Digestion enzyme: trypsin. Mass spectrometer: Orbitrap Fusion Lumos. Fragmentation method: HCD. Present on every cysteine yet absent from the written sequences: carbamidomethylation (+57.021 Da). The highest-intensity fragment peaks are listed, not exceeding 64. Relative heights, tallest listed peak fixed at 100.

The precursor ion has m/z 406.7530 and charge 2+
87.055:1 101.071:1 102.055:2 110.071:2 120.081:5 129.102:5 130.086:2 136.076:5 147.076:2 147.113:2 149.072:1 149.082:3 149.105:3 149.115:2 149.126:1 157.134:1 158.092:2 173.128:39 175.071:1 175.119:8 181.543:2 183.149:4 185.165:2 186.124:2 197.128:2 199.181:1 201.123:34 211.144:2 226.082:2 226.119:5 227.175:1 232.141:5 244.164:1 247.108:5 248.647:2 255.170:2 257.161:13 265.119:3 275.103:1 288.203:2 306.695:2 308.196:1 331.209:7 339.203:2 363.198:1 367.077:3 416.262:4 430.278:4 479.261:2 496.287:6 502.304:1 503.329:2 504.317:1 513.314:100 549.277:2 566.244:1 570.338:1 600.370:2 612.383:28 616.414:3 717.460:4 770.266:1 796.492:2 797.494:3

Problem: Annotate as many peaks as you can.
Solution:
mz,ion
175.119,y1 +R
288.203,y2 +L
416.262,y3 +Q
513.314,y4 +P
257.161,y4^2+
612.383,y5 +V
306.695,y5^2+
201.123,b2 +SL
158.092,y1-17
496.287,y4-17
248.647,y4-17^2+
173.128,a2
197.128,int VP
226.119,int PQ
339.203,int PQL
101.071,imm(Q)

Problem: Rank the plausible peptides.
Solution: SLVPQLR
Estimated probability: 0.99

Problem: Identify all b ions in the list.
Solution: b2.

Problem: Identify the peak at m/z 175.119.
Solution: Peak at m/z 175.119, assigned y1: the last residue (R), charge 1+.

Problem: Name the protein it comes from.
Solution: SWI/SNF-related matrix-associated actin-dependent regulator of chromatin subfamily A member 2 (SMARCA2, P51531), residues 813 to 819.

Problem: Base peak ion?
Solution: m/z 513.314 is identified as y4, representing the last 4 residues (PQLR), charge 1+.